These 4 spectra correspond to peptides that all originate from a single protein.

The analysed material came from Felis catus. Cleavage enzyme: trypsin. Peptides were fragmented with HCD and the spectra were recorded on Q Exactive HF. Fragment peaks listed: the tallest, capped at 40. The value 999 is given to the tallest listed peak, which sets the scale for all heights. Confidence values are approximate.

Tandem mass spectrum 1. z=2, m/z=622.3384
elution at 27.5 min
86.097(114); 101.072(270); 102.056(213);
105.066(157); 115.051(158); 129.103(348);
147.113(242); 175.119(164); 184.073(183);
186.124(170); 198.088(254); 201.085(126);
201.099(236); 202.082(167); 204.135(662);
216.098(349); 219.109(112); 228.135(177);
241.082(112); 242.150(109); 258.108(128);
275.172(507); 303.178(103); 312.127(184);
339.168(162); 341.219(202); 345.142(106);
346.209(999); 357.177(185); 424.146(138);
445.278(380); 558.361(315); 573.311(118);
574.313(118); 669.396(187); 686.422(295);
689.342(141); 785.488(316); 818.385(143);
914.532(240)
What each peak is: 346.209 (y_4), 204.135 (y_2), 275.172 (y_3), 445.278 (y_5), 216.098 (int SQ), 129.103 (y_1-H2O), 785.488 (y_8), 558.361 (y_6), 686.422 (y_7), 101.072 (immonium Q), 198.088 (int SQ-H2O), 147.113 (y_1), 914.532 (y_9), 102.056 (immonium E), 341.219 (int VQL), 669.396 (y_7-NH3), 357.177 (int QEV), 312.127 (b_4-H2O), 184.073 (b_3-H2O), 228.135 (int VQ), 186.124 (y_2-H2O), 202.082 (b_3), 339.168 (int QEV-H2O), 115.051 (b_2), 258.108 (int QE), 86.097 (immonium L/I), 242.150 (int QL), 345.142 (int SQE)
What it could be:
#1 GGSQEVQLVAAGK - 99%

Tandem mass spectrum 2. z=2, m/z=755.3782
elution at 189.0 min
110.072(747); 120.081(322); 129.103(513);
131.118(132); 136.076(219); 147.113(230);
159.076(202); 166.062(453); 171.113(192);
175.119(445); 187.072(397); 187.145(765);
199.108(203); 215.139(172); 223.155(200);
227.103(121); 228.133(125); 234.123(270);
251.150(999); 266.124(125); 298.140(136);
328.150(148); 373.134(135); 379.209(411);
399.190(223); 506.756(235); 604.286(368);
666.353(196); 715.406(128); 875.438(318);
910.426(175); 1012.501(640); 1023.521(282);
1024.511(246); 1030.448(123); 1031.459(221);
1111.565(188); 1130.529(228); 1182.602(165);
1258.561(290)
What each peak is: 110.072 (immonium H), 1012.501 (y_8), 175.119 (y_1), 875.438 (y_7), 506.756 (y_8++), 399.190 (b_4), 199.108 (b_2), 171.113 (a_2), 1111.565 (y_9), 1182.602 (y_10), 328.150 (b_3), 298.140 (int PEA), 715.406 (y_6)
What it could be:
#1 TPEAVHC[Carbamidomethyl]LLEQGR - 99%

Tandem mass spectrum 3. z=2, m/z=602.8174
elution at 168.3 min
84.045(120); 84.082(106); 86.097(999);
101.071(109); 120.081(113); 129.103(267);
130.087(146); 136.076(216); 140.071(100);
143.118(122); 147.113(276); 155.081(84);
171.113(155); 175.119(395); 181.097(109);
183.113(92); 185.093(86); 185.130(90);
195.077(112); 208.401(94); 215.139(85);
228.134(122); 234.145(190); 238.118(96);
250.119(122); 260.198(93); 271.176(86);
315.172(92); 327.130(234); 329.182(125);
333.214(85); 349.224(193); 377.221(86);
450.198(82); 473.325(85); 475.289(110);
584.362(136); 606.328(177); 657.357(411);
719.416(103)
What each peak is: 86.097 (immonium L/I), 147.113 (y_1), 129.103 (y_1-H2O), 234.145 (y_2), 606.328 (y_6), 130.087 (y_1-NH3), 329.182 (int AAVS), 84.045 (immonium E-H2O), 475.289 (y_5), 84.082 (immonium K-NH3), 719.416 (y_7), 333.214 (y_3)
What it could be:
#1 ETGPTLMAAVSK - 99%

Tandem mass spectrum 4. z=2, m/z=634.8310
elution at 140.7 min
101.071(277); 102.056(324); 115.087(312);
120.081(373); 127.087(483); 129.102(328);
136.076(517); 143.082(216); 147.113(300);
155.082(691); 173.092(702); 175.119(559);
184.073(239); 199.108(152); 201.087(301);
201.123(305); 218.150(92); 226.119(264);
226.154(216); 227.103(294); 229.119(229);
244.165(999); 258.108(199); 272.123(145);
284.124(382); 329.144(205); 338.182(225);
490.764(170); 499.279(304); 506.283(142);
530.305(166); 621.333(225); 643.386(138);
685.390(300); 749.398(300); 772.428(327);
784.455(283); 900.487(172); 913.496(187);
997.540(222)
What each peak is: 175.119 (y_1), 129.102 (a_2), 772.428 (y_7), 102.056 (immonium E), 101.071 (immonium Q), 997.540 (y_9), 900.487 (y_8), 490.764 (y_9-NH3++), 530.305 (y_5), 272.123 (b_3), 643.386 (y_6)
What it could be:
#1 VGDPQELNGIAR - 99%
Apparently also in the isolation window: AEGPEVDVNLPK, charge 2, m/z 634.32; its peaks: 147.113 (y_1), 201.087 (b_2), 244.165 (y_2), 258.108 (b_3), 685.390 (y_6), 784.455 (y_7), 913.496 (y_8)

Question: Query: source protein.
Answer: Fatty acid synthase (FASN, A0ABI7YDG3).